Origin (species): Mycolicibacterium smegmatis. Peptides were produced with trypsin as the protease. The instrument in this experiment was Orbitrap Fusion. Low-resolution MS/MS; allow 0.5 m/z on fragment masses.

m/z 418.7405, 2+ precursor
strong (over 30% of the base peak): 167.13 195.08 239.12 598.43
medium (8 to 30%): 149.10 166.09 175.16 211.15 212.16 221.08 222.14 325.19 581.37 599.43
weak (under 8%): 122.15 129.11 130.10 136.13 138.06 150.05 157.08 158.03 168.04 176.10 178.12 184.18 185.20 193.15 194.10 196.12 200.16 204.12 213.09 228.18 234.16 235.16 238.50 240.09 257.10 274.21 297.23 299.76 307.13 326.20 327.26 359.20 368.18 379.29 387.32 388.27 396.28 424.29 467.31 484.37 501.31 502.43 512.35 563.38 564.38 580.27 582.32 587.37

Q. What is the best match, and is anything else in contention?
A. THPNLVR
Conf.: 0.99
Other candidates: none

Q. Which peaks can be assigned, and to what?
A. y1 at 175.16; y3 at 387.32; y4 at 501.31; y5 at 598.43; b2 at 239.12; y1-H2O at 157.08; y1-NH3 at 158.03; y2-NH3 at 257.10; y4-NH3 at 484.37; y5-NH3 at 581.37; b2-H2O at 221.08; b2-NH3 at 222.14; a2 at 211.15; y4 13C at 502.43; y5-NH3 13C at 582.32; y5 13C at 599.43